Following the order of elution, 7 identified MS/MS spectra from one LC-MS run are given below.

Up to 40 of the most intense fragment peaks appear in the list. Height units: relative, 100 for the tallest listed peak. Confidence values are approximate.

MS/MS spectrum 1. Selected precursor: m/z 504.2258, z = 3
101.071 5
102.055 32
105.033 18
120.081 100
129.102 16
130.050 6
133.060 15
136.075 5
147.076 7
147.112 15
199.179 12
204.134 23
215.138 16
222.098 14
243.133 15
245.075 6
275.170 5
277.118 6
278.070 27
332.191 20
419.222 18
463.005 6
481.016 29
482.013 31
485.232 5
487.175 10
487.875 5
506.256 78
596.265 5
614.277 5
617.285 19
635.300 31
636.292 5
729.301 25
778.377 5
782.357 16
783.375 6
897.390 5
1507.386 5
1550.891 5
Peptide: LEGGQEDFESSGAGK (99%)
Explained peaks: 101.07 immonium Q; 102.06 immonium E; 120.08 immonium F; 129.10 y1-H2O; 147.11 y1; 204.13 y2; 215.14 a2; 243.13 b2; 245.08 ED internal; 275.17 y3; 277.12 FE internal; 332.19 y4; 419.22 y5; 485.23 b5; 506.26 y6; 596.27 b6-H2O; 614.28 b6; 617.29 y7-H2O; 635.30 y7; 729.30 b7; 782.36 y8; 897.39 y9

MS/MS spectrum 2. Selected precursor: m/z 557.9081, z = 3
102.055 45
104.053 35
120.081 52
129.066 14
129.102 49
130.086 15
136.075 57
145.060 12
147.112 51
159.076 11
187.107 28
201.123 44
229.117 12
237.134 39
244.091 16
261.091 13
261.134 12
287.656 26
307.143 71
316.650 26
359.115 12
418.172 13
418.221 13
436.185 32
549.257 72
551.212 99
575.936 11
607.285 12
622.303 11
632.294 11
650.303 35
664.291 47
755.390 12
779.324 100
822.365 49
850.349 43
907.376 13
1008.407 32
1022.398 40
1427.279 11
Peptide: GRGFMTN[Deamidated]GADIDEC[Carbamidomethyl]K (99%)
Explained peaks: 102.06 immonium E; 104.05 immonium M; 120.08 immonium F; 129.07 GA internal; 129.10 y1-H2O; 130.09 y1-NH3; 147.11 y1; 201.12 DI-CO internal; 229.12 DI internal; 244.09 N[Deamidated]GA internal; 307.14 y2; 316.65 b6-H2O^2; 418.17 y3-H2O; 418.22 b4; 436.19 y3; 549.26 b5; 551.21 y4; 632.29 b6-H2O; 650.30 b6; 664.29 y5; 779.32 y6; 822.37 b8; 850.35 y7; 907.38 y8; 1008.41 b10; 1022.40 y9

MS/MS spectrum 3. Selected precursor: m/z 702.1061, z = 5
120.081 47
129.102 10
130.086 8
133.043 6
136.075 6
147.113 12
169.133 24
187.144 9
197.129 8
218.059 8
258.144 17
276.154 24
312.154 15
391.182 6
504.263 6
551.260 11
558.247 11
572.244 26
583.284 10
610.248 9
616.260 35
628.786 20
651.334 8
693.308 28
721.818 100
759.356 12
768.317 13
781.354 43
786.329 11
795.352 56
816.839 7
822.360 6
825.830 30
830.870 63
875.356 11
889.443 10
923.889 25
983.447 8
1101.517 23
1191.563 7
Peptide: RSLSEADSHC[Carbamidomethyl]LEGFAPVDGC[Carbamidomethyl]GC[Carbamidomethyl]PDHTFLDEK (99%)
Explained peaks: 120.08 immonium F; 129.10 y1-H2O; 130.09 y1-NH3; 133.04 immonium C(cam); 147.11 y1; 169.13 PV-CO internal; 197.13 PV internal; 218.06 GC[Carbamidomethyl] internal; 258.14 y2-H2O; 276.15 y2; 312.15 PVD internal; 391.18 y3; 504.26 y4; 551.26 y9^2; 572.24 b10^2; 616.26 y16^3; 628.79 b11^2; 651.33 y5; 693.31 b12^2; 721.82 b13^2; 759.36 b7; 768.32 y13^2; 795.35 b14^2; 822.36 b15-NH3^2; 825.83 y14^2; 830.87 b15^2; 875.36 y15^2; 889.44 y7; 923.89 y16^2; 983.45 b9; 1101.52 y9

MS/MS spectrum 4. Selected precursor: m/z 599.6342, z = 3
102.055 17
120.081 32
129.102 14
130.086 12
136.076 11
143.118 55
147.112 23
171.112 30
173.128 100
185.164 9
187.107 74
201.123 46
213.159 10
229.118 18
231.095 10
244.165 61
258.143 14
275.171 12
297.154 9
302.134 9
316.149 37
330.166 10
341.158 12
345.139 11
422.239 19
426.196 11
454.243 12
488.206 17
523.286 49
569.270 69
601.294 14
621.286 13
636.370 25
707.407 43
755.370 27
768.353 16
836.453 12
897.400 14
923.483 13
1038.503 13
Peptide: SIDITSAADSEAITFQK (99%)
Explained peaks: 102.06 immonium E; 120.08 immonium F; 129.10 y1-H2O; 130.09 y1-NH3; 147.11 y1; 173.13 a2; 201.12 b2; 229.12 ID internal; 258.14 y2-NH3; 275.17 y2; 316.15 b3; 330.17 DIT internal; 345.14 SAAD internal; 422.24 y3; 523.29 y4; 636.37 y5; 707.41 y6; 836.45 y7; 923.48 y8; 1038.50 y9

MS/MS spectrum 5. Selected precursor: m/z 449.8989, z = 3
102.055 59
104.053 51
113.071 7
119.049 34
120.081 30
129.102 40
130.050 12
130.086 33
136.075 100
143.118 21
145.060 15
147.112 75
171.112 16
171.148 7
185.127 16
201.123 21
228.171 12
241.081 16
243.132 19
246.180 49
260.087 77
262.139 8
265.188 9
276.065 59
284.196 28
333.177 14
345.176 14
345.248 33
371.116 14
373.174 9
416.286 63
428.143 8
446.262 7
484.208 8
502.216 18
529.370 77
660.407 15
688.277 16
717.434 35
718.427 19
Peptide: SGDLEEGMLAVVK (99%)
Explained peaks: 102.06 immonium E; 104.05 immonium M; 129.10 y1-H2O; 130.09 y1-NH3; 143.12 AV-CO internal; 145.06 b2; 147.11 y1; 171.11 AV internal; 185.13 LA internal; 228.17 y2-H2O; 243.13 LE internal; 246.18 y2; 260.09 b3; 265.19 y5^2; 284.20 LAV internal; 345.18 a4; 345.25 y3; 373.17 b4; 416.29 y4; 502.22 b5; 529.37 y5; 660.41 y6; 688.28 b7; 717.43 y7

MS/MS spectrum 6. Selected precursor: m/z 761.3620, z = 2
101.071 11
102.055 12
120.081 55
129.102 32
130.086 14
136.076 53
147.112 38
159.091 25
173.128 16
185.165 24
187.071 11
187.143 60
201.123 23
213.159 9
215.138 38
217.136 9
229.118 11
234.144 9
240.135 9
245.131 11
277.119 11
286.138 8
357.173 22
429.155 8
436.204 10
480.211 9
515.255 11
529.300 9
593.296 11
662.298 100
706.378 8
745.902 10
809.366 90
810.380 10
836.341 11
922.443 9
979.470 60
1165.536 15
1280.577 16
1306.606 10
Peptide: AGIDWGIFPESDSK (99%)
Explained peaks: 101.07 a2; 102.06 immonium E; 120.08 immonium F; 129.10 y1-H2O; 130.09 y1-NH3; 147.11 y1; 159.09 immonium W; 201.12 ID-CO internal; 229.12 ID internal; 234.14 y2; 286.14 GID internal; 357.17 b4; 436.20 y4; 662.30 y6; 809.37 y7; 922.44 y8; 979.47 y9; 1280.58 y11

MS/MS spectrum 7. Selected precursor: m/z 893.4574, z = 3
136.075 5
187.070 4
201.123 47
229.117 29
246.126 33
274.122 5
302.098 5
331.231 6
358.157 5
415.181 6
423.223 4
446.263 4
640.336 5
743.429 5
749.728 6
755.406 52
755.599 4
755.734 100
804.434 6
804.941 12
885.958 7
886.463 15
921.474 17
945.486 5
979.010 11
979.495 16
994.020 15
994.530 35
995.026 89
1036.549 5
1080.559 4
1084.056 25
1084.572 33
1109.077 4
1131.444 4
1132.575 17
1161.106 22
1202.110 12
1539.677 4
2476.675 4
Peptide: DLEGPPLDAYSIQGQHTISPLDLAK (90%)
Explained peaks: 136.08 immonium Y; 201.12 a2; 229.12 b2; 331.23 y3; 358.16 b3; 415.18 b4; 423.22 PPLD internal; 446.26 y4; 743.43 y7; 804.43 y15^2; 804.94 y15^2 13C; 885.96 y16^2; 886.46 y16^2 13C; 921.47 y17^2; 979.01 y18^2; 1084.06 y20^2; 1132.58 y21^2; 1161.11 y22^2

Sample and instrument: The origin of the sample is Homo sapiens. Conditions of this sample: material: colorectal tissue, microdissected cells (FFPE); clinical group: normal mucosa. Fragmentation method: HCD.